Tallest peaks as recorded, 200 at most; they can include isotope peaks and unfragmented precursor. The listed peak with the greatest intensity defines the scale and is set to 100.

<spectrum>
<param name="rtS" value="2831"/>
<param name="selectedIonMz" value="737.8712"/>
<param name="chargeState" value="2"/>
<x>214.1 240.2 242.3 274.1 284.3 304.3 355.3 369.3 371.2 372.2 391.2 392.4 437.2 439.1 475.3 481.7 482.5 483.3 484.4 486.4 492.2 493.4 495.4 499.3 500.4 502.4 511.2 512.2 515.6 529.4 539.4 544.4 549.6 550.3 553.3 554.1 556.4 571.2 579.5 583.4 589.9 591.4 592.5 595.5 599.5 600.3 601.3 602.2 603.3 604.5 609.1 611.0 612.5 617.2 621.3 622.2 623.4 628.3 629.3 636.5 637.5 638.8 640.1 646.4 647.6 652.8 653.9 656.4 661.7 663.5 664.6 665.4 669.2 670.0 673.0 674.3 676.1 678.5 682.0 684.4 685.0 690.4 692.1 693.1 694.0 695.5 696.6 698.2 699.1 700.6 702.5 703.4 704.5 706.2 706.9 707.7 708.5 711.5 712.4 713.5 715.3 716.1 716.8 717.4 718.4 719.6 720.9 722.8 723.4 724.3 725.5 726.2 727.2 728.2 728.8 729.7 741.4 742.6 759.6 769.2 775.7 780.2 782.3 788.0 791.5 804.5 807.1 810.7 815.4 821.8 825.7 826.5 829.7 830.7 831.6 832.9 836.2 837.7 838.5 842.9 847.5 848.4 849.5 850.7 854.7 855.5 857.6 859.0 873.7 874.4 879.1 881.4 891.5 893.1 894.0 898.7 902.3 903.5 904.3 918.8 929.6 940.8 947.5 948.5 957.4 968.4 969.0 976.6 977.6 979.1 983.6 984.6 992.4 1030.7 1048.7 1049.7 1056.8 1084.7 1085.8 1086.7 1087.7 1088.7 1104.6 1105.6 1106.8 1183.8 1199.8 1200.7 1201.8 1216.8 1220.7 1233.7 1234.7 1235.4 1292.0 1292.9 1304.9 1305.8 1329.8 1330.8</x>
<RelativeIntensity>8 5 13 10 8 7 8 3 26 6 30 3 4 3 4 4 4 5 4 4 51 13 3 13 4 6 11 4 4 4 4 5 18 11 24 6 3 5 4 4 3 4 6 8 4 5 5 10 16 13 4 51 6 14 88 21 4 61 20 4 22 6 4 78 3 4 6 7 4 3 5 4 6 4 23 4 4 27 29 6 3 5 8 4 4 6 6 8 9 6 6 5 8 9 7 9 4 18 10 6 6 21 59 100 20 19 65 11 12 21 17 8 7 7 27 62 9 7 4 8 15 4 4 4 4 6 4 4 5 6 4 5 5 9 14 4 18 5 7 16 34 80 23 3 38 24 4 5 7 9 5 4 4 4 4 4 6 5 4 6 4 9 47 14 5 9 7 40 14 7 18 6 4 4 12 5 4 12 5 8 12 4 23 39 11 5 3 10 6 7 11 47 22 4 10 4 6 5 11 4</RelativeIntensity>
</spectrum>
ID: [Carbamidomethyl]-LAEQELIETSER [strong]
Molecular formula: C61H103N17O25
Precursor error: -2.2 ppm
Share of listed intensity explained: 32%
Precursor neutral mass: 1473.728 Da
Order not fixed by the main ion series: L1-A2, E11-R12
Identified fragments:
| m/z | ion |
|---|---|
| 304.3 | y2 |
| 391.2 | y3 |
| 492.2 | y4 |
| 621.3 | y5 |
| 847.5 | y7 |
| 976.6 | y8 |
| 1104.6 | y9 |
| 1233.7 | y10 |
| 242.3 | b2 |
| 371.2 | b3 |
| 499.3 | b4 |
| 628.3 | b5 |
| 741.4 | b6 |
| 983.6 | b8 |
| 1084.7 | b9 |
| 603.3 | y5-H2O |
| 717.4 | y6-NH3 |
| 723.4 | b6-H2O |
| 724.3 | b6-NH3 |
| 600.3 | a5 |
| 728.8 | precursor-H2O 2+ |
| 372.2 | b3 iso1 |
| 392.4 | y3 iso1 |
| 493.4 | y4 iso1 |
| 500.4 | b4 iso1 |
| 622.2 | y5 iso1 |
| 629.3 | b5 iso1 |
| 718.4 | y6-NH3 iso1 |
| 977.6 | y8 iso1 |
| 984.6 | b8 iso1 |
| 1085.8 | b9 iso1 |
| 1234.7 | y10 iso1 |

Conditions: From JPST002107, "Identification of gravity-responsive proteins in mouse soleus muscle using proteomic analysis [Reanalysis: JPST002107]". In terms of species, the sample is from Mus musculus. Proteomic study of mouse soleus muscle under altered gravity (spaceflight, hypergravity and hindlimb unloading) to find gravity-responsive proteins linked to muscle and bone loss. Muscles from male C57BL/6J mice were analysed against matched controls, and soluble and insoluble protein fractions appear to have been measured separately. Enzyme: trypsin. Mass spectrometer: LTQ Orbitrap Elite. Fragmentation method: CID. The fragment scans are low resolution (about ±0.5 m/z).